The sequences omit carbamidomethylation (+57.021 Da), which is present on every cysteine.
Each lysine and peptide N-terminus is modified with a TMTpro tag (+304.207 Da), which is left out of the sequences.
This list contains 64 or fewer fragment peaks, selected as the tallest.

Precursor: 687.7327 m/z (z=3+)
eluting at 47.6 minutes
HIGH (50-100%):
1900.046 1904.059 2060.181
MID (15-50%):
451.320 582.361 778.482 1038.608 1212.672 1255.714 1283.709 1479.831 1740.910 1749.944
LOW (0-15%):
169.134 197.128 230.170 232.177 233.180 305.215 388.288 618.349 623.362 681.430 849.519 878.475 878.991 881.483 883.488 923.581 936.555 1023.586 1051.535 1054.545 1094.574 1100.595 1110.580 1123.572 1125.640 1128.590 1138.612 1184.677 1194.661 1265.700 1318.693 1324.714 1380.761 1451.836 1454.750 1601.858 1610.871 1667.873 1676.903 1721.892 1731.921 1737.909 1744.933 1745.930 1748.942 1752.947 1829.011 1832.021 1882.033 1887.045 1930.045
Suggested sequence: GKEDSSAPVMK 99%
Mods: only the fixed ones | Elemental formula: C71[13C]21H156N16[15N]6O27S | Calculated monoisotopic mass: 2060.1758 Da | Cleavages seen: 8 of 10 | Measured neutral mass: 2060.176 Da
Assigned peaks:
| m/z | ion |
|---|---|
| 305.215 | intact tag |
| 451.320 | y1 |
| 582.361 | y2 |
| 681.430 | y3 |
| 778.482 | y4 |
| 849.519 | y5 |
| 923.581 | b3 |
| 936.555 | y6 |
| 1023.586 | y7 |
| 1038.608 | b4 |
| 1125.640 | b5 |
| 1138.612 | y8 |
| 1184.677 | a6 |
| 1194.661 | b6-H2O |
| 1212.672 | b6 |
| 1255.714 | a7 |
| 1265.700 | b7-H2O |
| 1283.709 | b7 |
| 1380.761 | b8 |
| 1451.836 | a9 |
| 1479.831 | b9 |
| 1610.871 | b10 |

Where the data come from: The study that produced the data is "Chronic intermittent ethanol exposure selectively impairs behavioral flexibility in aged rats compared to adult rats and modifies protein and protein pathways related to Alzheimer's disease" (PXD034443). Material from Rattus norvegicus was analysed. Experimental condition: material: hippocampus; time: young adult (8 weeks old at start); tmt mix: ethanol gavage and water gavage rats; fraction: 5. Enzymatic digestion was performed using trypsin. Instrument: Q Exactive HF.